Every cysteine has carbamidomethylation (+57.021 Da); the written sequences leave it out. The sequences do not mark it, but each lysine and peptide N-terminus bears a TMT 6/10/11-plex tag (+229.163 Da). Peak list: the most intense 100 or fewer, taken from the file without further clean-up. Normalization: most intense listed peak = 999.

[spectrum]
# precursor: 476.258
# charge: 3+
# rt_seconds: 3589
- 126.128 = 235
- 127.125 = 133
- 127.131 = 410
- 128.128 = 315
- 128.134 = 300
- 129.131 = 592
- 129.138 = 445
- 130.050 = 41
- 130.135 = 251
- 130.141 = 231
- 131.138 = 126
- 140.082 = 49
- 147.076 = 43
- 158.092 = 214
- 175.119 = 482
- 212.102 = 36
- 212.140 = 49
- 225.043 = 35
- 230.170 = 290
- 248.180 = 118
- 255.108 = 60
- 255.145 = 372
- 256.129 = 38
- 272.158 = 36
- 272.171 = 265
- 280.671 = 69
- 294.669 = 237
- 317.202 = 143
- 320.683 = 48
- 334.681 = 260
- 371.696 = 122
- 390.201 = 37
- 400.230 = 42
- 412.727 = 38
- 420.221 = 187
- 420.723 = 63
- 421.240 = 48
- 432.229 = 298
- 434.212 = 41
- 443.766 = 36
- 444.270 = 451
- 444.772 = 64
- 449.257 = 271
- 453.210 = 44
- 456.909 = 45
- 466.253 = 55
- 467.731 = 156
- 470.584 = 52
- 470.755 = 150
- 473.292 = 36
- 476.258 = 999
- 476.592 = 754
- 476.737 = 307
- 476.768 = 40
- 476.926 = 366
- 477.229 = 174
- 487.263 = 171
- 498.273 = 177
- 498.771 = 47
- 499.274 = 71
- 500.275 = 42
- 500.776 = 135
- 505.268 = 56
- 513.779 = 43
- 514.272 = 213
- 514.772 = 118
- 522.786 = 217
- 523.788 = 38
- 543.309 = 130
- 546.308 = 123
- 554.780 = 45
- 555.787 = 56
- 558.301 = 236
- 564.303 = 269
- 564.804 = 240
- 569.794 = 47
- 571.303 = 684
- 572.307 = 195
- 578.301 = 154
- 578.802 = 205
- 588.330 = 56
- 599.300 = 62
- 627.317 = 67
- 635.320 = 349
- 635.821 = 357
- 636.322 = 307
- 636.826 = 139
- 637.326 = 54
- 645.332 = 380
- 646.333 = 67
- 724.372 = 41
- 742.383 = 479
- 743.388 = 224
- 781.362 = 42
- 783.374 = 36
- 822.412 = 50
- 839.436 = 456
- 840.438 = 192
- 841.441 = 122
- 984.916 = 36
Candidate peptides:
- SDRPPSASQPR (99%)
Modifications: only the fixed ones
Elemental formula: C56[13C]4H100N19[15N]O20
Calculated mass: 1425.7527 Da
Cleavages seen: 10 of 10
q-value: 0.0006
Source protein: von Willebrand factor A domain-containing protein 5A (VWA5A, O00534)
Location: 634-644
Peptide ends: one end was not made by the enzyme
Identified fragments:
mz,ion
476.258,precursor^3
476.592,precursor^3 iso1
571.303,b3-17
129.131,tag reporter
175.119,y1
742.383,y7
839.436,y8
129.138,tag reporter
127.131,tag reporter
645.332,y6
255.145,y2-17
476.926,precursor^3 iso2
128.128,tag reporter
128.134,tag reporter
432.229,b2
230.170,intact tag
272.171,y2
334.681,b4-17^2
130.135,tag reporter
294.669,b3^2
558.301,y5
126.128,tag reporter
130.141,tag reporter
743.388,y7 iso1
158.092,y1-17
514.272,b8^2
578.802,b9^2 iso1
572.307,b3-17 iso1
840.438,y8 iso1
420.221,y8^2
498.273,y9^2
487.263,y4
578.301,b9^2
470.755,b7^2
317.202,b1
127.125,tag reporter
131.138,tag reporter
841.441,y8 iso2
371.696,y7^2
514.772,b8^2 iso1
627.317,y6-18
646.333,y6 iso1
420.723,y8^2 iso1
505.268,b8-18^2
555.787,y10^2
588.330,b3
470.584,precursor-17^3
822.412,y8-17
498.771,y9^2 iso1
400.230,y3
724.372,y7-18
256.129,internal PSA

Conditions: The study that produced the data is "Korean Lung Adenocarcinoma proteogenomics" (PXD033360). The biological material was derived from Homo sapiens. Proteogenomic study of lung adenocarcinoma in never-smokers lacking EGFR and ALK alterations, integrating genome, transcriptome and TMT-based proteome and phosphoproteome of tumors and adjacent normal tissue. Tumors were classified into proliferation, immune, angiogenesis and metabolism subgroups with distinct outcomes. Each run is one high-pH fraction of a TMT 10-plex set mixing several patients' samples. Recorded for this sample: material: lung tissue; clinical group: never-smoker lung adenocarcinoma without EGFR or ALK alteration; extract: tryptic peptides, high-pH reversed-phase fraction, global proteome; fraction: 10. Cleaved with trypsin. Spectra from Q Exactive, fragmentation method HCD.